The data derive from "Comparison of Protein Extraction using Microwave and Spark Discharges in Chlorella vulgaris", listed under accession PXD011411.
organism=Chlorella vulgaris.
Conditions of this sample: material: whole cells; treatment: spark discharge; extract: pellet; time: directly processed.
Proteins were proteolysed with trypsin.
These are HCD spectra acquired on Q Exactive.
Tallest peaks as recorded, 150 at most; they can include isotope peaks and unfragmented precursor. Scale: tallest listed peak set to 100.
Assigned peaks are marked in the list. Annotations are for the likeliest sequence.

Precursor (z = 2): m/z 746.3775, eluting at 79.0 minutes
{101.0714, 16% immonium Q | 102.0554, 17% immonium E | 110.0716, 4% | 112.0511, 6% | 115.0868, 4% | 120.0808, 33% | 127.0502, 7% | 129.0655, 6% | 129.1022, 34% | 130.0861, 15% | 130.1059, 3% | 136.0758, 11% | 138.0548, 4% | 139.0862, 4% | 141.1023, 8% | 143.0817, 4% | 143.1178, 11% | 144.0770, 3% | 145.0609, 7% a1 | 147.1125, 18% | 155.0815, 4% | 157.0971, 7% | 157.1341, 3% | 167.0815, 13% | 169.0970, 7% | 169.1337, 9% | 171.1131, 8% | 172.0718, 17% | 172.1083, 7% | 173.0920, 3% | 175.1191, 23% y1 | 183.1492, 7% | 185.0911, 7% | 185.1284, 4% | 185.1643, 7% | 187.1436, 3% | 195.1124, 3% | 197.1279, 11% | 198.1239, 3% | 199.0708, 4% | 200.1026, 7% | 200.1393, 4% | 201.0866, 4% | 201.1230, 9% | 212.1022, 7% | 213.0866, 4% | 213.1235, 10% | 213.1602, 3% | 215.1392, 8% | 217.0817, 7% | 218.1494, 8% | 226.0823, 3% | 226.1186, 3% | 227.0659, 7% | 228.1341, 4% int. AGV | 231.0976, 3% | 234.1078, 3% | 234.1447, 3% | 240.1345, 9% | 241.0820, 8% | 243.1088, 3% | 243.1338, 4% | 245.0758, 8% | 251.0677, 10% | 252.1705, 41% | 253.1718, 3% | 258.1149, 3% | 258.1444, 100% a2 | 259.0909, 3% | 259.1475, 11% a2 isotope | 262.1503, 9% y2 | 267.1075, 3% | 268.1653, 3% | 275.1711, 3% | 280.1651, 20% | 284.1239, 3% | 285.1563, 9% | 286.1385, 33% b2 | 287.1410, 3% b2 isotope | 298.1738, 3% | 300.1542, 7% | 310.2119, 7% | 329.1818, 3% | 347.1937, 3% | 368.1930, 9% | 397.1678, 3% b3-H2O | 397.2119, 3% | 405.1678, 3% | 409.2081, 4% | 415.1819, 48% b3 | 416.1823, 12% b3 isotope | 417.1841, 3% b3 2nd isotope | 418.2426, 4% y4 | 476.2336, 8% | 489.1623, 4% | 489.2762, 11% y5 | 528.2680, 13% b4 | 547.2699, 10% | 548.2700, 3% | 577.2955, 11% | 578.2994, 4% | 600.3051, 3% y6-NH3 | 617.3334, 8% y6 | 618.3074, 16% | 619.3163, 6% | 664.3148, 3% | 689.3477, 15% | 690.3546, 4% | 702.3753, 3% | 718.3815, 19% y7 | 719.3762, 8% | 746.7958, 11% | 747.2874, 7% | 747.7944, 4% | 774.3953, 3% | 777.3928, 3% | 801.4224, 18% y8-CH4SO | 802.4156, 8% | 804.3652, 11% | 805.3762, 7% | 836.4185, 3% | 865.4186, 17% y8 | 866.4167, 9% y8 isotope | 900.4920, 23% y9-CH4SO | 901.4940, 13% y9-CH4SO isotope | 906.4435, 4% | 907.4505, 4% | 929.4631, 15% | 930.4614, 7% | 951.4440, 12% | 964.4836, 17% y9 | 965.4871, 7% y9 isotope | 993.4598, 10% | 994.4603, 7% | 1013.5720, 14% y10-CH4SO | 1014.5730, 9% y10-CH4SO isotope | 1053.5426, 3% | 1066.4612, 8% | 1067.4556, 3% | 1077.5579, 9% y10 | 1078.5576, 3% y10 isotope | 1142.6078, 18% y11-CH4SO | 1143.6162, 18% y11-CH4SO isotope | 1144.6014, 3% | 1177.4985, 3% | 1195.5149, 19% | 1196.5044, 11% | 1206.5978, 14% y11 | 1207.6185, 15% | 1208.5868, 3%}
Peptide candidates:
  [+57.0215]-DIELVM[+15.9949]TQAGVSR: moderate, 70%